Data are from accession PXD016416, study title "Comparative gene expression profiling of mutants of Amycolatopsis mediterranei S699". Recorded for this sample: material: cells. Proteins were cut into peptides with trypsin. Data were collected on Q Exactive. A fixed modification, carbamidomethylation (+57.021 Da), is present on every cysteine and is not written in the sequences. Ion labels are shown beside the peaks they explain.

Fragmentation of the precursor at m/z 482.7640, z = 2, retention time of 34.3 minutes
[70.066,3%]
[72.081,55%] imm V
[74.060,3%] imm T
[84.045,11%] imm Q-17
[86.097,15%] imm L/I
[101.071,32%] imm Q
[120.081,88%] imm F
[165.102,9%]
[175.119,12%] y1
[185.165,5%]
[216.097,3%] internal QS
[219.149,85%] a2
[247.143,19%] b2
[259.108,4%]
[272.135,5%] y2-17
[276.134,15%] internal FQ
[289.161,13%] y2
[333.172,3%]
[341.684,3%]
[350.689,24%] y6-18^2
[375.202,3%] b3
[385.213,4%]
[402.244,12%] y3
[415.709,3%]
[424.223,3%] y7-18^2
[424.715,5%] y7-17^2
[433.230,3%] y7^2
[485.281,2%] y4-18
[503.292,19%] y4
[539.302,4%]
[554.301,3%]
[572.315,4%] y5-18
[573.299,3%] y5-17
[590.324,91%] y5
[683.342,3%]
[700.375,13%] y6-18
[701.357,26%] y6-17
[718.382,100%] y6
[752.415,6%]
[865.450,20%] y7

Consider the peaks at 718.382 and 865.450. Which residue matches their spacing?
The separation is 147.068, consistent with phenylalanine (F) at residue mass 147.068.

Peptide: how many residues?
It contains 8 residues.

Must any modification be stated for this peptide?
No, there is none to report.

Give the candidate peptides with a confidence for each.
VFQSTINR (99%)

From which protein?
LmbE family protein (RAM_03225, A0A9R0NR70), residues 153 to 160.

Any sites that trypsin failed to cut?
No site was missed.